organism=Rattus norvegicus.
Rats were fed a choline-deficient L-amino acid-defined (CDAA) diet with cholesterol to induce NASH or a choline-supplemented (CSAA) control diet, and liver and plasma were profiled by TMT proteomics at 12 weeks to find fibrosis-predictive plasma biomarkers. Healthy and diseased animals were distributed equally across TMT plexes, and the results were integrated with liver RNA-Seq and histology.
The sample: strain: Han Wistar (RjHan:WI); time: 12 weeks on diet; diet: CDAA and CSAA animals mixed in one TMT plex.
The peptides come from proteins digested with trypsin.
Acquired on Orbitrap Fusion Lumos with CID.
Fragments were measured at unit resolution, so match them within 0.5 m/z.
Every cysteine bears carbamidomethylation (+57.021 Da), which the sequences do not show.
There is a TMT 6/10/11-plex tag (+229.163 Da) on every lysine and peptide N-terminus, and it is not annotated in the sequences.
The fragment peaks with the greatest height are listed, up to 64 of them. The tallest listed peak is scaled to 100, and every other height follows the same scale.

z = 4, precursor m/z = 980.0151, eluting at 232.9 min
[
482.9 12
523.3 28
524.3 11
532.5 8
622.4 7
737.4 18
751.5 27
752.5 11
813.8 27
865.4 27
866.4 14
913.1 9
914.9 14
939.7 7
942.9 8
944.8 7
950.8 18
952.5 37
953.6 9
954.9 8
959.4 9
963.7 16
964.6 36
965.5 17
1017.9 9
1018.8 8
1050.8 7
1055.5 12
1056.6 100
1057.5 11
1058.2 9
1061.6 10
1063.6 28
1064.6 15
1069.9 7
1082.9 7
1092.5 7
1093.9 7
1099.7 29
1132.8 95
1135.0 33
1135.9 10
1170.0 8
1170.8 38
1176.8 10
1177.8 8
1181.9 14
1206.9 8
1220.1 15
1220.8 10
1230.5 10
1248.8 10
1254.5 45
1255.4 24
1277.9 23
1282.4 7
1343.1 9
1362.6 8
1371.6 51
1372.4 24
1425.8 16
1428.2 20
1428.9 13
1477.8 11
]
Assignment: AGYTDQVVIGMDVAASEFYRAGKYDLDFK
Chance of being right: 0.99
Modified residues: only the fixed ones
Mass error: -0.3 ppm
Share of listed intensity explained: 52%
Bonds covered: 13 of 28
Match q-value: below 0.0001
Precursor neutral mass: 3916.031 Da
Peak identities: {"y2": 523.3, "y4": 751.5, "y15^2": 1135.0, "y16^2": 1170.0, "y17^2": 1220.1, "y17^3": 813.8, "y19^2": 1343.1, "y20^2": 1371.6, "y21^2": 1428.2, "y21^3": 952.5, "y22^2": 1477.8, "b4": 622.4, "b5": 737.4, "b6": 865.4, "b7": 964.6, "b7^2": 482.9, "b8": 1063.6, "b8^2": 532.5, "b9": 1176.8, "b23^3": 963.7, "b25^3": 1056.6, "y8-H2O": 1425.8, "y2 13C": 524.3, "y4 13C": 752.5, "b7 13C": 965.5, "b8 13C": 1064.6, "b9 13C": 1177.8}